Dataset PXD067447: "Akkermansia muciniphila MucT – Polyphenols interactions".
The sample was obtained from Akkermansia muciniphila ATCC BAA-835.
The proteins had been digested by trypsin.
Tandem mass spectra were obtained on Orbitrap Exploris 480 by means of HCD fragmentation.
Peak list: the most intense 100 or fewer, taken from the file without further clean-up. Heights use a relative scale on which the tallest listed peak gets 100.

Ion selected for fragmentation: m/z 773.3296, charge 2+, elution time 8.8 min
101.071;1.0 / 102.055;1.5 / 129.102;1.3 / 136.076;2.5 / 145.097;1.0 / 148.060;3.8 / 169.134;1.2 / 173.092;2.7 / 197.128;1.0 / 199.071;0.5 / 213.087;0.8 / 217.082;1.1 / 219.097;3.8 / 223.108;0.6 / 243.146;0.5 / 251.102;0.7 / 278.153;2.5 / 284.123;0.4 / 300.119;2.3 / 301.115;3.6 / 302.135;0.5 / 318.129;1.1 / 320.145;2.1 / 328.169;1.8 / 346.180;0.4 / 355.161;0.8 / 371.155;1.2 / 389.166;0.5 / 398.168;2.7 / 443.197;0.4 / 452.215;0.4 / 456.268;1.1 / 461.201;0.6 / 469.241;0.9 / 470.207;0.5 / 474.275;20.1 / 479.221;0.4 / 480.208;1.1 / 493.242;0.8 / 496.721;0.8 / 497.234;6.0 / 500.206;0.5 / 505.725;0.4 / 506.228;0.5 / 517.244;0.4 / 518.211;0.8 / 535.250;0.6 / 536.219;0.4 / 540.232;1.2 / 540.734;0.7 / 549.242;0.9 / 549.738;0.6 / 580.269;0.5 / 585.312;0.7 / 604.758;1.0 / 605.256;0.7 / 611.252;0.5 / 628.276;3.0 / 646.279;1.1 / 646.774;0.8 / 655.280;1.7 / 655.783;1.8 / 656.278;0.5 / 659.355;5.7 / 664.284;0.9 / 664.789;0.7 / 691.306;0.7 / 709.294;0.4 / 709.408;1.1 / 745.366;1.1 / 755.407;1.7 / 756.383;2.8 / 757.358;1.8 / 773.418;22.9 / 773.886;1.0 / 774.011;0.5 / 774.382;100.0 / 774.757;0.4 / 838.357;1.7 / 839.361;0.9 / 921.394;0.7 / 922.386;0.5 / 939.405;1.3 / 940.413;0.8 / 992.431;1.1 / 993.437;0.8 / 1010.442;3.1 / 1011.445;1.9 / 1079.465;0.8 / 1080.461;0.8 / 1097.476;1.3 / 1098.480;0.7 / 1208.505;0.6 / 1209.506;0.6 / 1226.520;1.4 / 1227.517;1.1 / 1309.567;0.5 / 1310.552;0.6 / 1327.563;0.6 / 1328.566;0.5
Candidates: {"YSNKSEETASETAE": "99%"}
Mods: none
Calculated monoisotopic mass: 1544.6478 Da
Intensity explained: 22%
Bond coverage: 10 of 13
From protein: Small ribosomal subunit protein bS21 (rpsU, B2UNE2)
Protein's organism: Akkermansia muciniphila
Peak assignments: 219.097 y2, 148.060 y1, 1010.442 b9, 136.076 immonium Y, 300.119 SET-H2O internal, 320.145 y3, 1011.445 b9 isotope, 655.783 b12-H2O++ isotope, 655.280 b12-H2O++, 838.357 b7, 102.055 immonium E, 1226.520 b11, 939.405 b8, 1097.476 b10, 540.232 b10-H2O++, 992.431 b9-H2O, 1227.517 b11 isotope, 318.129 SET internal, 604.758 b11-H2O++, 664.284 b12++, 839.361 b7 isotope, 549.242 b10++, 993.437 b9-H2O isotope, 1079.465 b10-H2O, 940.413 b8 isotope, 496.721 b9-H2O++, 518.211 y5-H2O, 1080.461 b10-H2O isotope, 493.242 b4, 605.256 b11-H2O++ isotope, 921.394 b8-H2O, 1098.480 b10 isotope, 540.734 b10-H2O++ isotope, 691.306 b6-H2O, 664.789 b12++ isotope, 251.102 b2, 1208.505 b11-H2O, 223.108 a2, 1209.506 b11-H2O isotope, 1327.563 b12, 461.201 b8-H2O++, 389.166 ETAS internal, 1328.566 b12 isotope, 470.207 b8++, 580.269 b5, 922.386 b8-NH3, 506.228 b9++ isotope, 302.135 y3-H2O, 536.219 y5, 505.725 b9++